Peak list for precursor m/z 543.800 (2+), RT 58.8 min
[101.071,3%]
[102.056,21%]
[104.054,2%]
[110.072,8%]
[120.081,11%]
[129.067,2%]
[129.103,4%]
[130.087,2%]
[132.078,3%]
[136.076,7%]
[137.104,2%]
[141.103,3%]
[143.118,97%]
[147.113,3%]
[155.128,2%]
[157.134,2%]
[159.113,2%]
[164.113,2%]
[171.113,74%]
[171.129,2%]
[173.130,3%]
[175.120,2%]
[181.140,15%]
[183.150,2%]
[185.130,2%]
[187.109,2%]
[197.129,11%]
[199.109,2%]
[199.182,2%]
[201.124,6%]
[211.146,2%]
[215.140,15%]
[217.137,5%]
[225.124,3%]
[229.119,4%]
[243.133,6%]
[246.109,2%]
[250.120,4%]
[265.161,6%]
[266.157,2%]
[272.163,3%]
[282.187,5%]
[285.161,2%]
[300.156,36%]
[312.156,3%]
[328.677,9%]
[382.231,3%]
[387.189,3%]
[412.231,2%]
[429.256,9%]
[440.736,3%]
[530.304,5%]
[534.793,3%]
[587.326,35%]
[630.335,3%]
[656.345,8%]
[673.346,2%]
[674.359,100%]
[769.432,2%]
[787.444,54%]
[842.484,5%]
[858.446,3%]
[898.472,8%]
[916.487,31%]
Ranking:
1) GLEISGTFTR[Label:13C(6)] (prob. 0.99)
Calculated mass: 1085.5813 Da
Share of listed intensity explained: 84%
Protein: AP-1 complex subunit beta-1 (AP1B1, Q10567)
Protein positions: 731-740
Order not fixed by the main ion series: G1-L2
Fragment assignments: 181.140 is y1 | 282.187 is y2 | 429.256 is y3 | 530.304 is y4 | 587.326 is y5 | 674.359 is y6 | 787.444 is y7 | 916.487 is y8 | 171.113 is b2 | 300.156 is b3 | 164.113 is y1-NH3 | 265.161 is y2-NH3 | 412.231 is y3-NH3 | 285.161 is y5-H2O++ | 656.345 is y6-H2O | 328.677 is y6-H2O++ | 769.432 is y7-H2O | 898.472 is y8-H2O | 143.118 is a2 | 272.163 is a3 | 534.793 is p-H2O++ | 173.130 is internal-IS-CO | 201.124 is internal-IS | 215.140 is internal-LE-CO | 225.124 is internal-LE-H2O | 243.133 is internal-LE | 246.109 is internal-SGT | 387.189 is internal-EISG | 102.056 is immonium E | 120.081 is immonium F

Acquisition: Sample: Homo sapiens. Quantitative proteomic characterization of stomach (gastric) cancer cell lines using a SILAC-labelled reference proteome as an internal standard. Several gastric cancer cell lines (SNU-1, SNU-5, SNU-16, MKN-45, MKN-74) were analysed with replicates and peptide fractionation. The sample: strain: SNU-16; material: cells; health: stomach cancer; fraction: fraction 6. Enzymatic digestion was performed using trypsin. These are HCD spectra acquired on Q Exactive.